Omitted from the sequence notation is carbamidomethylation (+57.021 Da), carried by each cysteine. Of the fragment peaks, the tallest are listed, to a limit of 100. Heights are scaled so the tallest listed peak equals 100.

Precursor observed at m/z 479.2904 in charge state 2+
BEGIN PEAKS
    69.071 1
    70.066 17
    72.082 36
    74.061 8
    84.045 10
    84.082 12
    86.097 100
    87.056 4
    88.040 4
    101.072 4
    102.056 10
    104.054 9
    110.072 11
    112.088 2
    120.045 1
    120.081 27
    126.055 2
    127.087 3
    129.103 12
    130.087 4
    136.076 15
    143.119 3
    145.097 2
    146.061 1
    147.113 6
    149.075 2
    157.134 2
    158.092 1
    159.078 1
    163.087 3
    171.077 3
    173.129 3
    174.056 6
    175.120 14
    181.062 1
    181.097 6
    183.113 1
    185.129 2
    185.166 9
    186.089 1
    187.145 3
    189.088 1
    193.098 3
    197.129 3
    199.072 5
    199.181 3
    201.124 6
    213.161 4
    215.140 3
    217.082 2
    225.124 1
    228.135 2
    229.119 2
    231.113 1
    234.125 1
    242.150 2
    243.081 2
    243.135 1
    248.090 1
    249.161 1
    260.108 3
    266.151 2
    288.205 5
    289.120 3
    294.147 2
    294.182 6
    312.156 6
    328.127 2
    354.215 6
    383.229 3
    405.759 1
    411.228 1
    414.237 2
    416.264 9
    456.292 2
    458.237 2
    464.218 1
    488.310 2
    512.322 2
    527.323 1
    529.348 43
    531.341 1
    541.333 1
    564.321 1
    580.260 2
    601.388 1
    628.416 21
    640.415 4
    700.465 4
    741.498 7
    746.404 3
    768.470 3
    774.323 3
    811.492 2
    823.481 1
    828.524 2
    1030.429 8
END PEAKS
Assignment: ESLVLQLR (near certain, 99%)
Modifications: none | Chemical formula: C42H76N12O13 | Theoretical neutral mass: 956.5655 Da | Explained intensity: 53% | Precursor neutral mass: 956.566 Da
Ion assignments:
| m/z | ion |
|---|---|
| 72.08 | Imm-V |
| 84.05 | Imm-E-H2O |
| 86.10 | Imm-L/I |
| 101.07 | Imm-Q |
| 102.06 | a1 |
| 112.09 | Imm-R-NH3 |
| 158.09 | y1-NH3 |
| 173.13 | internal SL-CO |
| 175.12 | y1 |
| 183.11 | internal SL-H2O |
| 185.17 | internal LV-CO |
| 189.09 | a2 |
| 199.07 | b2-H2O |
| 201.12 | internal SL |
| 213.16 | internal LV |
| 217.08 | b2 |
| 242.15 | internal LQ |
| 288.21 | y2 |
| 312.16 | b3-H2O |
| 405.76 | y7-H2O 2+ |
| 411.23 | b4-H2O |
| 416.26 | y3 |
| 512.32 | y4-NH3 |
| 529.35 | y4 |
| 628.42 | y5 |
| 741.50 | y6 |
| 828.52 | y7 |

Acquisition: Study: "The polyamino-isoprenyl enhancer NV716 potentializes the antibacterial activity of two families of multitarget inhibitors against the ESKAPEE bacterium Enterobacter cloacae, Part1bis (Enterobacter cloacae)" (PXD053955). Origin (species): Enterobacter cloacae. Sample conditions: strain: ATCC 23355; material: cell lysate; extract: streptavidin enrichment of click-labelled proteins. The proteins were cleaved with trypsin. Recorded on Q Exactive Plus. The peak lists were processed by MaxQuant, which moves fragments of known charge to their 1+ m/z.